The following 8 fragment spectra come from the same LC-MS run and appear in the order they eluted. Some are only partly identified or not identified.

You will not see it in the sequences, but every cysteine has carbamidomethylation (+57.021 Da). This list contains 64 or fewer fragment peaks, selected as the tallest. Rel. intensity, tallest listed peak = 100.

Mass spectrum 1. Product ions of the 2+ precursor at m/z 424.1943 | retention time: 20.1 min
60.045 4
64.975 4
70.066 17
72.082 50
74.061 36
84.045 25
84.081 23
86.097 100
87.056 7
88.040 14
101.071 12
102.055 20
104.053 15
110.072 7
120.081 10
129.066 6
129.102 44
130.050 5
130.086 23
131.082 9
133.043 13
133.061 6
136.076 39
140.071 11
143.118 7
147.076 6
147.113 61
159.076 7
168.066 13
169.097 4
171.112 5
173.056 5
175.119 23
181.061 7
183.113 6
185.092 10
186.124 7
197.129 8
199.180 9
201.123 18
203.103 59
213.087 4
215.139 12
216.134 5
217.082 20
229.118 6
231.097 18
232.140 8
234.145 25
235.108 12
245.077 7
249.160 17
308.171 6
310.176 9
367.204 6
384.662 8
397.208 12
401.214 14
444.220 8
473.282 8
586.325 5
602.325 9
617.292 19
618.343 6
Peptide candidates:
1) TEGYYSK, 70%
2) something else, 30%
Explained peaks:
m/z 60.045: immonium S
m/z 74.061: a1
m/z 84.045: immonium E-H2O
m/z 84.081: immonium K-NH3
m/z 102.055: immonium E
m/z 129.102: y1-H2O
m/z 130.086: y1-NH3
m/z 136.076: immonium Y
m/z 147.113: y1
m/z 203.103: a2
m/z 213.087: b2-H2O
m/z 216.134: y2-H2O
m/z 231.097: b2
m/z 234.145: y2
m/z 397.208: y3
m/z 617.292: y5

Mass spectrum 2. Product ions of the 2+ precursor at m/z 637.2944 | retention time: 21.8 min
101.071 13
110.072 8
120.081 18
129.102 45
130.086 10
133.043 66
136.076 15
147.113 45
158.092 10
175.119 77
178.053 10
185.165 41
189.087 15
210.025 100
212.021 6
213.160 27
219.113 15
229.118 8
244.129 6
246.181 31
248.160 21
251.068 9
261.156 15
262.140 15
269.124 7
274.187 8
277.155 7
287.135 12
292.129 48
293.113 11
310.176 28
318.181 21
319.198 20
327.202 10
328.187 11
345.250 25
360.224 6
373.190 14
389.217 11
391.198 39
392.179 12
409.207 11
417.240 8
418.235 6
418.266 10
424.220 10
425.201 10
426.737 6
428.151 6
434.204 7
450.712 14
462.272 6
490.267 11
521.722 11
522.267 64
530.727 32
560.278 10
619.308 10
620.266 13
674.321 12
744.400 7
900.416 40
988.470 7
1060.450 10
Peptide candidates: none found

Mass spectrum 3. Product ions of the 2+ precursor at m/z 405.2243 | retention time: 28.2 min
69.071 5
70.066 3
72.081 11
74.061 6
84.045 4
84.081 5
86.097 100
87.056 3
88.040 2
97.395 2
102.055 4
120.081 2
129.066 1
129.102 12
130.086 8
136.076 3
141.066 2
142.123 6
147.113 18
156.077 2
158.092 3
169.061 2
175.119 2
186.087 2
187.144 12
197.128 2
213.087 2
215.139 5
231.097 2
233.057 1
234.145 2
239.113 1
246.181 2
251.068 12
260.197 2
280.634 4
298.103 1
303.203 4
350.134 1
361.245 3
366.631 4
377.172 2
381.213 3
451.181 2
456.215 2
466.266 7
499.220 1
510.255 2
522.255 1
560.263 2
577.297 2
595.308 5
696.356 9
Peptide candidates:
1) ITEYGVK, 95%
Explained peaks:
m/z 72.081: immonium V
m/z 74.061: immonium T
m/z 84.045: immonium E-H2O
m/z 84.081: immonium K-NH3
m/z 86.097: immonium L/I
m/z 102.055: immonium E
m/z 129.102: y1-H2O
m/z 130.086: y1-NH3
m/z 136.076: immonium Y
m/z 147.113: y1
m/z 187.144: a2
m/z 197.128: b2-H2O
m/z 213.087: int. TE-H2O
m/z 215.139: b2
m/z 231.097: int. TE
m/z 246.181: y2
m/z 303.203: y3
m/z 350.134: int. EYG
m/z 451.181: int. TEYG
m/z 466.266: y4
m/z 577.297: y5-H2O
m/z 595.308: y5
m/z 696.356: y6

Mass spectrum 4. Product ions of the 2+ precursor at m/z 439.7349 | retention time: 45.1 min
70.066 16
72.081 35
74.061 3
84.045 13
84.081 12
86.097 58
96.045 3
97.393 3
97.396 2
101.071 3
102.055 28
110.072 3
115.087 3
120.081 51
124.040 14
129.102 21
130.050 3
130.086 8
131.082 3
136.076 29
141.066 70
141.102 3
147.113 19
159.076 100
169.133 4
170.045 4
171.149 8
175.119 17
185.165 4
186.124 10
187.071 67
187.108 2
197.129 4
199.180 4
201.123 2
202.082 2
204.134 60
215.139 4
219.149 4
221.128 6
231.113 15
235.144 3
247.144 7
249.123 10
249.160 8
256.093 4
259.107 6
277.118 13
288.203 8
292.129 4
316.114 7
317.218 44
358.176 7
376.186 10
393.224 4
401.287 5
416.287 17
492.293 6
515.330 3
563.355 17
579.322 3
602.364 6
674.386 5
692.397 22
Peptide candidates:
1) GEEFVLGK, 95%
Explained peaks:
m/z 72.081: immonium V
m/z 84.045: immonium E-H2O
m/z 84.081: immonium K-NH3
m/z 86.097: immonium L/I
m/z 102.055: immonium E
m/z 120.081: immonium F
m/z 129.102: y1-H2O
m/z 130.086: y1-NH3
m/z 147.113: y1
m/z 159.076: a2
m/z 186.124: y2-H2O
m/z 187.071: b2
m/z 187.108: y2-NH3
m/z 204.134: y2
m/z 219.149: int. FV-CO
m/z 247.144: int. FV
m/z 249.123: int. EF-CO
m/z 259.107: int. EF-H2O
m/z 277.118: int. EF
m/z 316.114: b3
m/z 317.218: y3
m/z 358.176: int. EFV-H2O
m/z 376.186: int. EFV
m/z 416.287: y4
m/z 563.355: y5
m/z 674.386: y6-H2O
m/z 692.397: y6

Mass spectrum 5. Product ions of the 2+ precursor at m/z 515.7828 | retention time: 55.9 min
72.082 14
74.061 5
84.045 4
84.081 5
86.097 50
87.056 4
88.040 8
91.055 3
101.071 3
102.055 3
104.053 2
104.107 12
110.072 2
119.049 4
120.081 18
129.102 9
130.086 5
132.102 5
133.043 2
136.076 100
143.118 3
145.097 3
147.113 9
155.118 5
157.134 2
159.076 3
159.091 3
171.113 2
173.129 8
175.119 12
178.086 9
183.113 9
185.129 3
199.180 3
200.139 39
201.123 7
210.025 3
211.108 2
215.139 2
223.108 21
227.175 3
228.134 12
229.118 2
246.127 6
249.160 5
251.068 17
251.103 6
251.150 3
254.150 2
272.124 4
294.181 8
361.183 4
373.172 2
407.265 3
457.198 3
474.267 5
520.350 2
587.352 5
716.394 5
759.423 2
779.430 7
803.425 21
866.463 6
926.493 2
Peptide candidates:
1) NLSEILADR, 80%
2) something else, 20%
Explained peaks:
m/z 84.045: immonium E-H2O
m/z 86.097: immonium L/I
m/z 87.056: a1
m/z 88.040: immonium D
m/z 102.055: immonium E
m/z 175.119: y1
m/z 200.139: a2
m/z 211.108: b2-NH3
m/z 228.134: b2
m/z 294.181: y5²⁺
m/z 361.183: y3
m/z 474.267: y4
m/z 587.352: y5
m/z 716.394: y6
m/z 803.425: y7

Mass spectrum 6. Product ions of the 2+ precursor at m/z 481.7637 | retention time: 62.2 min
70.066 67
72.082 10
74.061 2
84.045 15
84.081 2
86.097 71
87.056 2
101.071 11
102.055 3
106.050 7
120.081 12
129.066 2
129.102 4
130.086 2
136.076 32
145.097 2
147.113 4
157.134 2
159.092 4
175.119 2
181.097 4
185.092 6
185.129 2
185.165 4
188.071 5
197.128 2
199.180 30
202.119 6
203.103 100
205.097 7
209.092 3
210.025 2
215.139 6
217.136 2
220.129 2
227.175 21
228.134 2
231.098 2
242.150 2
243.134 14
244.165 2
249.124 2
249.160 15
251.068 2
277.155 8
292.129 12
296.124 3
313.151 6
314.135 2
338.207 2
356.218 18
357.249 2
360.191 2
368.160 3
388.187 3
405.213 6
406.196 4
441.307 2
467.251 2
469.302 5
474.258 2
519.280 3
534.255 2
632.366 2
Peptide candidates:
1) LLELYQPS, 80%
2) something else, 20%
Explained peaks:
m/z 70.066: immonium P
m/z 84.045: immonium E-H2O
m/z 86.097: immonium L/I
m/z 101.071: immonium Q
m/z 102.055: immonium E
m/z 106.050: y1
m/z 136.076: immonium Y
m/z 185.092: y2-H2O
m/z 199.180: a2
m/z 203.103: y2
m/z 215.139: int. LE-CO
m/z 227.175: b2
m/z 243.134: int. LE
m/z 249.160: int. LY-CO
m/z 277.155: int. LY
m/z 292.129: int. YQ
m/z 313.151: y3-H2O
m/z 314.135: y3-NH3
m/z 338.207: b3-H2O
m/z 356.218: b3
m/z 388.187: int. ELY-H2O
m/z 405.213: int. LYQ
m/z 406.196: int. ELY
m/z 441.307: a4
m/z 469.302: b4
m/z 519.280: int. LELY
m/z 534.255: int. ELYQ
m/z 632.366: b5

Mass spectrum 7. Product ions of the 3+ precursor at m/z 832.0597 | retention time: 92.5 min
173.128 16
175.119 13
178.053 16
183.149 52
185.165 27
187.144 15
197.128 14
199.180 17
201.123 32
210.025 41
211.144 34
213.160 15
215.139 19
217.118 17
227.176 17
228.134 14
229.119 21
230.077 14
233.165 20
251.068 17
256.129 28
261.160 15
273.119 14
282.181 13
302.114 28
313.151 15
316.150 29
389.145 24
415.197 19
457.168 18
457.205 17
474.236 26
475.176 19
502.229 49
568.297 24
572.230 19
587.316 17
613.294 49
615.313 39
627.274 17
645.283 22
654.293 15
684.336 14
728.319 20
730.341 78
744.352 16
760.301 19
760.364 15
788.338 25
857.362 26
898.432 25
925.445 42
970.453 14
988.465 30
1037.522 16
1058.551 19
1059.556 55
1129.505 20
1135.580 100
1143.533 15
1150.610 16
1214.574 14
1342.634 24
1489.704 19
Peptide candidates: no reliable match

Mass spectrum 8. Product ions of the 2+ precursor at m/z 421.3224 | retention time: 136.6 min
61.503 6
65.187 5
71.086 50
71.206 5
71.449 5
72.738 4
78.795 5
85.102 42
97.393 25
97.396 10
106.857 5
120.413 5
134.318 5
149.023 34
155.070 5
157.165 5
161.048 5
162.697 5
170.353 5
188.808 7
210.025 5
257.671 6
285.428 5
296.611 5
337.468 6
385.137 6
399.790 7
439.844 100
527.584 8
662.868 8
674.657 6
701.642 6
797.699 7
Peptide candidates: unassigned

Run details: The sample derives from Porites lobata. Conditions of this sample: material: coral fragment; extract: host S9 post-mitochondrial protein fraction, tryptic digest. Protease used: trypsin. Spectra were acquired by HCD fragmentation; the instrument was Q Exactive.